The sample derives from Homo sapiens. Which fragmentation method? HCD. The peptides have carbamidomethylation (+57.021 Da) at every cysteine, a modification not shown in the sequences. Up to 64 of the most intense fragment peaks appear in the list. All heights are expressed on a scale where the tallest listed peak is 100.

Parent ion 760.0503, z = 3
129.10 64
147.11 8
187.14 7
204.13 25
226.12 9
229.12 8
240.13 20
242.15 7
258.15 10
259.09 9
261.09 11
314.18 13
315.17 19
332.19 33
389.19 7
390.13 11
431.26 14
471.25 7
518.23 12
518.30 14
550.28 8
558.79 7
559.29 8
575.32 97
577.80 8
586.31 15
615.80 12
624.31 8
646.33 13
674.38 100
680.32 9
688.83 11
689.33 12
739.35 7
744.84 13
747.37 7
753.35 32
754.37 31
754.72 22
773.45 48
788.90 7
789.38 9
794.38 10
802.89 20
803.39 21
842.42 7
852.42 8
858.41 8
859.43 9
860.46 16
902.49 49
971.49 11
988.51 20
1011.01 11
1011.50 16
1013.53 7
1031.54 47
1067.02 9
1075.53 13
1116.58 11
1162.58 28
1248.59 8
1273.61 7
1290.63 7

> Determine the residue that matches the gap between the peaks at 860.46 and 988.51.
The step is 128.05; glutamine (Q) has residue mass 128.06 and matches it.

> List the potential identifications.
KEMEKTLQQMEEVVGSVQGK 0.99

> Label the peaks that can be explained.
y1 at 147.11, y2 at 204.13, y3 at 332.19, y4 at 431.26, y5 at 518.30, y6 at 575.32, y7 at 674.38, y8 at 773.45, y9 at 902.49, y10 at 1031.54, y11 at 1162.58, y12 at 1290.63, y18^2+ at 1011.01, y19^2+ at 1075.53, b2 at 258.15, b3 at 389.19, b4 at 518.23, b5 at 646.33, b6 at 747.37, b7 at 860.46, b8 at 988.51, b9 at 1116.58, b9^2+ at 558.79, b10^2+ at 624.31, b11^2+ at 688.83, b12^2+ at 753.35, b13^2+ at 802.89, b14^2+ at 852.42, y1-H2O at 129.10, y3-H2O at 314.18, y3-NH3 at 315.17, y10-H2O at 1013.53, y12-NH3 at 1273.61, y19-NH3^2+ at 1067.02, b2-H2O at 240.13, b8-NH3 at 971.49, b9-NH3^2+ at 550.28, b10-NH3^2+ at 615.80, b11-NH3^2+ at 680.32, b12-NH3^2+ at 744.84, b13-NH3^2+ at 794.38, EV internal at 229.12, LQ internal at 242.15, EE internal at 259.09, EM internal at 261.09, EME internal at 390.13, b9^2+ iso1 at 559.29, b11^2+ iso1 at 689.33, b13^2+ iso1 at 803.39, y18^2+ iso1 at 1011.50